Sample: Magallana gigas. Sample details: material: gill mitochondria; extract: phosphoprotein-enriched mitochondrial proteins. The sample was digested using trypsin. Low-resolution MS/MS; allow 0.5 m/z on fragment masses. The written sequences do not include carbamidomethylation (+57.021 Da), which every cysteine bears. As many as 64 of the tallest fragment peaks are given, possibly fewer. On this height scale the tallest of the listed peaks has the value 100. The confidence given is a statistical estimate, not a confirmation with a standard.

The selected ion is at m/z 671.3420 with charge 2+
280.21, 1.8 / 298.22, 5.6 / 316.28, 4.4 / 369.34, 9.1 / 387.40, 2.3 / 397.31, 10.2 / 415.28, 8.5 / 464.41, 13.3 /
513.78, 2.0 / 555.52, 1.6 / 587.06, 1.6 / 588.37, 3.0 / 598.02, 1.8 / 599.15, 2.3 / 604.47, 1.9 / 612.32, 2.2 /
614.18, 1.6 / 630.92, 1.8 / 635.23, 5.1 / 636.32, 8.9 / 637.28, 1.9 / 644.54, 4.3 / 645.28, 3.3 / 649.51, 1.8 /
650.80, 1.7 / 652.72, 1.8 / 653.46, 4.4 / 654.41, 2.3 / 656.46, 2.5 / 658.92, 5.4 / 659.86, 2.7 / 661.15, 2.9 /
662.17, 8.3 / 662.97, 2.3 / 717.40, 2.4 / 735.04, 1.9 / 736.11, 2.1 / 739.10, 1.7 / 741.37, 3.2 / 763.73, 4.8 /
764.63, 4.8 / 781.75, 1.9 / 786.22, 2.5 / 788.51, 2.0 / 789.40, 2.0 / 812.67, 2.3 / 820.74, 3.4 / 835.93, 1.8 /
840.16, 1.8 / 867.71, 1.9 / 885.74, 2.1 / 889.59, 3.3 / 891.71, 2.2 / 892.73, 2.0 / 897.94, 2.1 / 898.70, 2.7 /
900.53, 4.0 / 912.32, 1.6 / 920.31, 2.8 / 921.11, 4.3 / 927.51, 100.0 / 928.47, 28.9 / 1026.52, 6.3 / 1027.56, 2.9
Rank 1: ESVVPLEYFMK
Confidence: 90%
Chemical formula: C63H96N12O18S
Error: +0.6 ppm
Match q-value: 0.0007
Observed mass: 1340.669 Da
Fragment assignments:
y7 927.51
y7 M+1 928.47
y7++ 464.41
b4-H2O 397.31
b4 415.28
parent-H2O++ 662.17
y8 1026.52
b3-H2O 298.22
b3 316.28
y4 588.37
y8 M+1 1027.56
y5 717.40